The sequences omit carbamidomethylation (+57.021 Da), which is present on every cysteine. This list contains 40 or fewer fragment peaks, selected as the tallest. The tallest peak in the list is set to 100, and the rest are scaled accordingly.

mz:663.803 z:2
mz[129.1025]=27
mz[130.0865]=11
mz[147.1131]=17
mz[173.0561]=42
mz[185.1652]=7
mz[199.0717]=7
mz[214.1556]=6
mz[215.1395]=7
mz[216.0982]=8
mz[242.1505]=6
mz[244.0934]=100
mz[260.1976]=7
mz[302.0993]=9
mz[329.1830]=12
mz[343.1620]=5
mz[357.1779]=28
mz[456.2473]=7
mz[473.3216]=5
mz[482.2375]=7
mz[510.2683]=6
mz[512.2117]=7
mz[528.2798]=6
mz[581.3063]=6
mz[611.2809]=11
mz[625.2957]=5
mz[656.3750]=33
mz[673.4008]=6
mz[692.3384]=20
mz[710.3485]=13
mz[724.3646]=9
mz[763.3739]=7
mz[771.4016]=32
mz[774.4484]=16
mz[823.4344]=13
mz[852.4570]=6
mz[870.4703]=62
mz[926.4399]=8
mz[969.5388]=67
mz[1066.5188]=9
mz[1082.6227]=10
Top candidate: N[+0.9840]GEVYAPGNYGGK (prob. 0.99)
Modified residues: deamidation on N1
Calculated mass: 1325.5888 Da
Residues whose order the peaks leave open: N1-G2, P7-G12
Fragment assignments: y_1-H2O at 129.1025; y_1-NH3 at 130.0865; y_1 at 147.1131; b_2 at 173.0561; b_3 at 302.0993; y_7 at 692.3384; y_8 at 763.3739; y_9 at 926.4399

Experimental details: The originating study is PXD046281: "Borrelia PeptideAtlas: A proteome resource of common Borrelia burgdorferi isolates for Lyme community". Organism: Borreliella burgdorferi. The sample: run type: fraction series; strain: B31-5A4; extract: total proteome, high pH reversed-phase fractionation; fraction: fraction 10.